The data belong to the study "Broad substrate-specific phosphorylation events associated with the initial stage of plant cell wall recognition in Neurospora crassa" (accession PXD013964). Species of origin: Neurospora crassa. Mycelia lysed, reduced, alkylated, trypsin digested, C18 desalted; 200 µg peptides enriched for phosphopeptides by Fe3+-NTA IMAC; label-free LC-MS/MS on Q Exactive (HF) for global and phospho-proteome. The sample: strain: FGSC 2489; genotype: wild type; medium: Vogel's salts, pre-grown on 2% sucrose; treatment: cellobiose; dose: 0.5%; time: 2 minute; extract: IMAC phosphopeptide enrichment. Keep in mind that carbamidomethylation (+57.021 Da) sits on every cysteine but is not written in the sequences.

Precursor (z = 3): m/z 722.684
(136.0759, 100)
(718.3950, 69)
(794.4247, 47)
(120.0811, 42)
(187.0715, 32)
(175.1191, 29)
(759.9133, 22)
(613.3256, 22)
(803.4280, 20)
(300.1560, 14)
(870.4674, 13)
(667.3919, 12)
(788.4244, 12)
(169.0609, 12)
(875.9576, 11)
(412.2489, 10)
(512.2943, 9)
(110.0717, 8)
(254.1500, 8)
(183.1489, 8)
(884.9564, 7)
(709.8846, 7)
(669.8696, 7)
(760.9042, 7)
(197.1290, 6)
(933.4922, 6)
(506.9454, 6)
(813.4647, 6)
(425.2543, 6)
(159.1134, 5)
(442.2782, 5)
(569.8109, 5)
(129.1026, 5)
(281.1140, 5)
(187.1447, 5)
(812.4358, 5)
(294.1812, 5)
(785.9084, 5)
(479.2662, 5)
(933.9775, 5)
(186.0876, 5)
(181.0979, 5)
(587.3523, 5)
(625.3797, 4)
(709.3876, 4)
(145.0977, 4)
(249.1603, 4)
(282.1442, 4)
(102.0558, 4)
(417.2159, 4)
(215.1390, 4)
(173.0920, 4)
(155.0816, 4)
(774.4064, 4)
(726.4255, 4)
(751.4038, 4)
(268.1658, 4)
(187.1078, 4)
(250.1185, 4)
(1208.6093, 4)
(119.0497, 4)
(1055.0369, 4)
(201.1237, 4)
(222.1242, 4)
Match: EGLYST[Phospho]PLSWERPQPGLR [near certain]
PTMs: phosphorylation on T6 | Molecular formula: C94H145N26O31P | Calculated mass: 2165.0307 Da | Explained intensity: 58%
Peak annotations: 102.0558 is a1, 136.0759 is immonium Y, 155.0816 is int PG, 169.0609 is b2-H2O, 175.1191 is y1, 187.0715 is b2, 201.1237 is int LS, 268.1658 is int PGL, 282.1442 is b3-H2O, 300.1560 is b3, 412.2489 is y7++, 425.2543 is y4-NH3, 442.2782 is y4, 479.2662 is int RPQP, 569.8109 is y9++, 613.3256 is y10++, 667.3919 is y6, 669.8696 is y11++, 709.3876 is y12-H2O++, 709.8846 is y12-NH3++, 718.3950 is y12++, 759.9133 is y13-H3PO4++, 803.4280 is y14-H3PO4++, 884.9564 is y15-H3PO4++, 1208.6093 is y10-NH3